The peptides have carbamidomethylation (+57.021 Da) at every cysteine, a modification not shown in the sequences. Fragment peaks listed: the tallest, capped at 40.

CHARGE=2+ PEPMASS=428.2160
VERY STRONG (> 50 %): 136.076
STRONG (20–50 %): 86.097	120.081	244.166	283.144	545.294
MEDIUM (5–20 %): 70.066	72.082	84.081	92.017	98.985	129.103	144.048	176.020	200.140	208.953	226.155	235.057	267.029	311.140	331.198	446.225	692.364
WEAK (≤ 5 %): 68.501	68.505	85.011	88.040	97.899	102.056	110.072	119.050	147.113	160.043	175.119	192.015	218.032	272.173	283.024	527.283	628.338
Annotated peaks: 147.11 y1 +K, 244.17 y2 +P, 331.20 y3 +S, 446.23 y4 +D, 545.29 y5 +V, 692.36 y6 +F, 311.14 b2 +YF, 129.10 y1-H2O, 226.16 y2-H2O, 527.28 y5-H2O, 283.14 a2, 70.07 imm(P), 72.08 imm(V), 84.08 imm(K-NH3), 88.04 imm(D), 120.08 imm(F), 136.08 imm(Y)
Call: YFVDSPK - firm
Modified residues: none | Theoretical neutral mass: 854.4174 Da | Precursor error: +0.0 ppm | Cleavages seen: 6 of 6 | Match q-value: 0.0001 | Measured neutral mass: 854.417 Da

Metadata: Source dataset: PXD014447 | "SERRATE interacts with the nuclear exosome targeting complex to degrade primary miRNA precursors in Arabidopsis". Species: Arabidopsis thaliana. The peptides come from proteins digested with trypsin. Instrument = Q Exactive.